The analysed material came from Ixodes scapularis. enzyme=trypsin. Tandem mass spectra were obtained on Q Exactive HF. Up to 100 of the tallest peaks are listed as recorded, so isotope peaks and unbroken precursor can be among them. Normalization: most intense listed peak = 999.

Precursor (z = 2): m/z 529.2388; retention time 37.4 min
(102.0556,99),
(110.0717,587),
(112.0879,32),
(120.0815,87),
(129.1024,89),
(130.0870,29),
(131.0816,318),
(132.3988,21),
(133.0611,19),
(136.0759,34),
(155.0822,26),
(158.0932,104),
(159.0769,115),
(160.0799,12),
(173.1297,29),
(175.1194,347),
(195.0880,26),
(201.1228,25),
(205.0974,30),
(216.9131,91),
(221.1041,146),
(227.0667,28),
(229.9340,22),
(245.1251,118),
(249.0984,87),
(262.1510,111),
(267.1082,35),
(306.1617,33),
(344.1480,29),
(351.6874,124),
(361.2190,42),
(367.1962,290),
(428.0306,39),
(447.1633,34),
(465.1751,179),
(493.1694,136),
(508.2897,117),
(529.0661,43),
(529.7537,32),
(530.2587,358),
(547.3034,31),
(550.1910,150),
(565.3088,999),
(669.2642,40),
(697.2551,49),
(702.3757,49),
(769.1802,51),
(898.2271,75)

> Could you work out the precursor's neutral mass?
1056.463 Da, where the mass equals 2 times (m/z − 1.00728).

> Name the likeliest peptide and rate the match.
(-17.03)-QDEHGFVSR [99%]

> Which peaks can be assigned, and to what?
y1 at 175.1194, y2 at 262.1510, y3 at 361.2190, y4 at 508.2897, y5 at 565.3088, y6 at 702.3757, y6^2+ at 351.6874, b2 at 227.0667, b4 at 493.1694, b5 at 550.1910, b6 at 697.2551, y1-NH3 at 158.0932, y2-NH3 at 245.1251, y5-H2O at 547.3034, a4 at 465.1751, a6 at 669.2642, HG internal at 195.0880, GF internal at 205.0974, EH-H2O internal at 249.0984, EH internal at 267.1082, imm(E) at 102.0556, imm(H) at 110.0717, imm(R-NH3) at 112.0879, imm(F) at 120.0815

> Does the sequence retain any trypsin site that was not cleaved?
No missed cleavages.

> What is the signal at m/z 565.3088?
It is y5 at m/z 565.3088: the last 5 residues (GFVSR), charge 1+.

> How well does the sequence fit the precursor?
The theoretical m/z is 529.2385, which gives an error of +0.5 ppm.